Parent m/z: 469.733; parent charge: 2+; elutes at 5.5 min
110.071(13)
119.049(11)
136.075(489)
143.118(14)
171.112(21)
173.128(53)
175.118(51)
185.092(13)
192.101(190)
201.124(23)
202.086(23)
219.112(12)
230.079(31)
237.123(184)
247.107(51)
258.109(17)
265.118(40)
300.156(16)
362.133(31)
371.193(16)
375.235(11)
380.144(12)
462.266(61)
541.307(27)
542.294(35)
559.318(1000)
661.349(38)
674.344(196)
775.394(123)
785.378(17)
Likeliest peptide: YTDPSSLR (firm, 99%)
Monoisotopic mass: 937.4505 Da
Explained peaks:
110.071(13) = ?
119.049(11) = ?
136.075(489) = immonium Y
143.118(14) = ?
171.112(21) = ?
173.128(53) = int SL-CO
175.118(51) = y(1)
185.092(13) = int PS
192.101(190) = ?
201.124(23) = int SL
202.086(23) = ?
219.112(12) = ?
230.079(31) = ?
237.123(184) = a(2)
247.107(51) = b(2)-H2O
258.109(17) = ?
265.118(40) = b(2)
300.156(16) = ?
362.133(31) = b(3)-H2O
371.193(16) = ?
375.235(11) = y(3)
380.144(12) = b(3)
462.266(61) = y(4)
541.307(27) = y(5)-H2O
542.294(35) = y(5)-NH3
559.318(1000) = y(5)
661.349(38) = ?
674.344(196) = y(6)
775.394(123) = y(7)
785.378(17) = ?

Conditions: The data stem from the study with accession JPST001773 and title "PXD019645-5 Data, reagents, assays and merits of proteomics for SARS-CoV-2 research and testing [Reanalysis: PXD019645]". Proteins were cut into peptides with trypsin. Instrument = Orbitrap Fusion Lumos.